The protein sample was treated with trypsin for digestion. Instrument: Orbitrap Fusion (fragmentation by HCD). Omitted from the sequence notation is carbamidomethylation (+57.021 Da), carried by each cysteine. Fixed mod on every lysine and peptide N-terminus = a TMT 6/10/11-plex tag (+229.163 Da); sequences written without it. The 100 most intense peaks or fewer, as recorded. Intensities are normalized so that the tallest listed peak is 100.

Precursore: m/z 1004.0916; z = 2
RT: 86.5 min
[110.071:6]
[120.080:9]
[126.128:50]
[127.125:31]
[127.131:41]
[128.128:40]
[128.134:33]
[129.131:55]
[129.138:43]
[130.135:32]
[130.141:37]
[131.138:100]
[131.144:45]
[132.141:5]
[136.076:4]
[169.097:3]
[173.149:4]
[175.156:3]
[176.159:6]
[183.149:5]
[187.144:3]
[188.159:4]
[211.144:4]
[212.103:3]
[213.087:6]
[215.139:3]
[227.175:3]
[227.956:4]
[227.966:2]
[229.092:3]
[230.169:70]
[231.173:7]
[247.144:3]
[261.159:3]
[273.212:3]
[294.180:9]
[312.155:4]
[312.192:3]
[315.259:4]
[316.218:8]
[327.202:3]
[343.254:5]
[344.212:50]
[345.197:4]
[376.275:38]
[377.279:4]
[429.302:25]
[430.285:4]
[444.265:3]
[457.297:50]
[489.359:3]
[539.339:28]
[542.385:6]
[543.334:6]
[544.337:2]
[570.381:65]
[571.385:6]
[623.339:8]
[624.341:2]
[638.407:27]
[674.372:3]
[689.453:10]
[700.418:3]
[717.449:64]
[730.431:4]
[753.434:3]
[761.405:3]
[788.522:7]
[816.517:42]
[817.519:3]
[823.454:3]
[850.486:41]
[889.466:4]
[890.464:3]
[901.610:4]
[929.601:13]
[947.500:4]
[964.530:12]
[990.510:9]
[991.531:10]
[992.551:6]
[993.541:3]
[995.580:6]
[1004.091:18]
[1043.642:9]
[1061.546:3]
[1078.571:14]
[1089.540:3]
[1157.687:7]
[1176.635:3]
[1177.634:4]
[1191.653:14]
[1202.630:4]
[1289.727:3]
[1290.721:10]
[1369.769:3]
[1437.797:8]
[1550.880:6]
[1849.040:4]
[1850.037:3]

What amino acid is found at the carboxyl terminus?
K (lysine).

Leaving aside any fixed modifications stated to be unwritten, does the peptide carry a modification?
No, none to report.

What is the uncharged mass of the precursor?
2006.169 Da. Working: subtract the proton mass 1.00728 from the m/z, then multiply by 2.

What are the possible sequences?
NILFVINNPDVYK 99%

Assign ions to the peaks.
120.080 → imm F
126.128 → tag reporter
127.125 → tag reporter
127.131 → tag reporter
128.128 → tag reporter
128.134 → tag reporter
129.131 → tag reporter
129.138 → tag reporter
130.135 → tag reporter
130.141 → tag reporter
131.138 → tag reporter
131.144 → tag reporter
132.141 → tag reporter isotope
136.076 → imm Y
212.103 → internal NP
213.087 → internal PD
227.175 → internal IL
229.092 → internal NN
230.169 → intact tag
231.173 → intact tag isotope
247.144 → internal FV
261.159 → internal LF
312.155 → internal PDV
316.218 → a1
327.202 → internal VIN
344.212 → b1
376.275 → y1
377.279 → y1 isotope
429.302 → a2
457.297 → b2
539.339 → y2
542.385 → a3
570.381 → b3
571.385 → b3 isotope
638.407 → y3
689.453 → a4
700.418 → b4-NH3
717.449 → b4
753.434 → y4
788.522 → a5
816.517 → b5
817.519 → b5 isotope
850.486 → y5
901.610 → a6
929.601 → b6
947.500 → y6-NH3
964.530 → y6
995.580 → prec-NH3 2+
1004.091 → prec 2+
1043.642 → b7
1061.546 → y7-NH3
1078.571 → y7
1157.687 → b8
1191.653 → y8
1290.721 → y9
1369.769 → b10
1437.797 → y10
1550.880 → y11

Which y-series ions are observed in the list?
y1, y2, y3, y4, y5, y6, y7, y8, y9, y10 and y11.